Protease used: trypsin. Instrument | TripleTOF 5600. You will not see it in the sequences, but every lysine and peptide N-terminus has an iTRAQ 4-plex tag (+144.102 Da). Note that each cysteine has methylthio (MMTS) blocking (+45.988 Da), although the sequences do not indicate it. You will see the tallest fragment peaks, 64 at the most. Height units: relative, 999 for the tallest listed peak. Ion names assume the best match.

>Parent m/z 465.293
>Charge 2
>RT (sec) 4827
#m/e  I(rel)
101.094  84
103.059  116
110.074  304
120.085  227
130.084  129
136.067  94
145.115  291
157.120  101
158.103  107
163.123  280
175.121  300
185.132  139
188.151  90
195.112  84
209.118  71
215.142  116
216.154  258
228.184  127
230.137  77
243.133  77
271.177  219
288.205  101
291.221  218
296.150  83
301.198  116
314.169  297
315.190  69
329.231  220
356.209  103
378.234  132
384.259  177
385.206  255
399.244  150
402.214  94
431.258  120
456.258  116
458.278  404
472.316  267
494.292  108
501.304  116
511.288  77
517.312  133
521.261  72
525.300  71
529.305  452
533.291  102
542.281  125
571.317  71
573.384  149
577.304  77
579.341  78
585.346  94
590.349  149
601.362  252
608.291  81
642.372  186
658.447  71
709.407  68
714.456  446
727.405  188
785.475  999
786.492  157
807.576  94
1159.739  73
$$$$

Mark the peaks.
175.121 is y1, 288.205 is y2, 472.316 is y4, 601.362 is y5, 714.456 is y6, 329.231 is b2, 458.278 is b3, 529.305 is b4, 271.177 is y2-NH3, 384.259 is y3-NH3, 188.151 is a1, 314.169 is internal LEA

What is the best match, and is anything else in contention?
ALEALIR
Match confidence: 0.95

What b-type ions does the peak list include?
b2, b3 and b4.

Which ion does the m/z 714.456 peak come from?
The identity of the m/z 714.456 peak is y6: the last 6 residues (LEALIR), charge 1+.

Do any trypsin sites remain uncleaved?
No, none.

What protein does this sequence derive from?
DNA polymerase III subunit alpha (DN052_01095, A0A2W1K803), residues 869 to 875 (other genes whose proteins hold it: 1).